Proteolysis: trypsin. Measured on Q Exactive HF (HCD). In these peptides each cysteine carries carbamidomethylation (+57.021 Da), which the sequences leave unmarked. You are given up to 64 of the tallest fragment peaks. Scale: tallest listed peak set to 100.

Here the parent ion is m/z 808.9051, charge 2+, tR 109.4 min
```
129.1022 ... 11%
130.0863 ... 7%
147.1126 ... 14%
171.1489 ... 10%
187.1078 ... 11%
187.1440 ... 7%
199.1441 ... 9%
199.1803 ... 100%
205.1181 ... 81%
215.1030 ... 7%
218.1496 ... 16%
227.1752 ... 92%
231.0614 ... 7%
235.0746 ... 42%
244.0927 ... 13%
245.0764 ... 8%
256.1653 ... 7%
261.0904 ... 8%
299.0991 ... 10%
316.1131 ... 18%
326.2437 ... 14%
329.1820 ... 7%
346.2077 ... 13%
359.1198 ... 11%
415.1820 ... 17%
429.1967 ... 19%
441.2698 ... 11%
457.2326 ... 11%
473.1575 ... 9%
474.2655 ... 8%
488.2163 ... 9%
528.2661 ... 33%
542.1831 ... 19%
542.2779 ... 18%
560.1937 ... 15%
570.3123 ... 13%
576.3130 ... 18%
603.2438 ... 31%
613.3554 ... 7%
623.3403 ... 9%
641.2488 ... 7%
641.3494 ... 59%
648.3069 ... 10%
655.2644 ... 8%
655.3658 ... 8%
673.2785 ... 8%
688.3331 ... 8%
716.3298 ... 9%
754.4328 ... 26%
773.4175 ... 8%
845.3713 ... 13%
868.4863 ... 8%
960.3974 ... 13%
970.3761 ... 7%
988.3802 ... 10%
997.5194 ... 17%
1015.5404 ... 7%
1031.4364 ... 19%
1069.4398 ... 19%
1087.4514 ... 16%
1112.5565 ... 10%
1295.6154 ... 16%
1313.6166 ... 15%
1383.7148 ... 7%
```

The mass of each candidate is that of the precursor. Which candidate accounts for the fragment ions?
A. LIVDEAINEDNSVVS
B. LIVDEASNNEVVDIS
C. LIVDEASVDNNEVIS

Pick A, LIVDEAINEDNSVVS. In terms of matched b and y ions, the counts are 9 for A, 5 for B and 5 for C.

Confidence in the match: very strong, 99%
Annotation: 205.1181: y2; 227.1752: b2; 326.2437: b3; 441.2698: b4; 570.3123: b5; 641.3494: b6; 754.4328: b7; 997.5194: b9; 1313.6166: b12; 187.1078: y2-H2O; 623.3403: b6-H2O; 1295.6154: b12-H2O; 199.1803: a2; 613.3554: a6; 171.1489: VV-CO internal; 199.1441: VV internal; 215.1030: VD internal; 244.0927: NE internal; 245.0764: DE internal; 316.1131: DEA internal; 359.1198: NED internal; 415.1820: VDEA internal; 429.1967: DEAI internal